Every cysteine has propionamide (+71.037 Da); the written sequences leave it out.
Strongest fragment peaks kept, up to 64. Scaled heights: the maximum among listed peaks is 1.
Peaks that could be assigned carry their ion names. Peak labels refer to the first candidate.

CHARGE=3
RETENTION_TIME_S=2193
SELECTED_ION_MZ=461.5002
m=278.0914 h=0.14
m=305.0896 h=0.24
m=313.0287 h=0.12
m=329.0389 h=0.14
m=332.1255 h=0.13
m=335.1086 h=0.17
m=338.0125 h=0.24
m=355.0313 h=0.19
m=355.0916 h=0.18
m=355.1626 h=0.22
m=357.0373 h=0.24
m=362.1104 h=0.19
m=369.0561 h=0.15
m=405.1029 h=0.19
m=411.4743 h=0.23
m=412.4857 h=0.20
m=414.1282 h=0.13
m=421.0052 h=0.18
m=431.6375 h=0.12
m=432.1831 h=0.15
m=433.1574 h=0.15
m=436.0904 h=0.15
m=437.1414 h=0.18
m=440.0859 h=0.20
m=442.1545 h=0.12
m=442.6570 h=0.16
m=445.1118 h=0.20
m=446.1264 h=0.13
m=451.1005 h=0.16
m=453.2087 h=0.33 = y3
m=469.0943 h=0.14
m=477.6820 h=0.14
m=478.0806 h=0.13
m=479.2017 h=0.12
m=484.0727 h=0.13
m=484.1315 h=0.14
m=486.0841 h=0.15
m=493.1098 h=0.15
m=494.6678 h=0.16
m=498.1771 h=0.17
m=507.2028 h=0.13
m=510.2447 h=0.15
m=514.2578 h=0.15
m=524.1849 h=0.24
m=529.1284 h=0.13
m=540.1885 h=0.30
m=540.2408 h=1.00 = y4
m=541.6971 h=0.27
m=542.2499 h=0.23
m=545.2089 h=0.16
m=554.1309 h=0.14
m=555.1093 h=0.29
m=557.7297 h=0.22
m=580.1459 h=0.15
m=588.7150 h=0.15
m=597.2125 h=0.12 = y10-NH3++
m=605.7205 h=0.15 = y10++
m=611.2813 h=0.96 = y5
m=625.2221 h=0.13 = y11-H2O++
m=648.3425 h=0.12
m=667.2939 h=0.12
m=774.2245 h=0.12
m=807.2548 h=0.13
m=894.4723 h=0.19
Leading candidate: DGQEAAFASYDR and an iron(III) ion in place of three protons (+52.911 Da), position not fixed by the fragments
Match confidence: about even, 40%

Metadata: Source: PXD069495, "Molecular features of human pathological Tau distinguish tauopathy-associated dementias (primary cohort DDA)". The sample comes from Homo sapiens. The sample: material: cerebral cortex; clinical group: Alzheimer disease; extract: sarkosyl-insoluble fraction. Digestion enzyme: trypsin. Run on timsTOF Pro.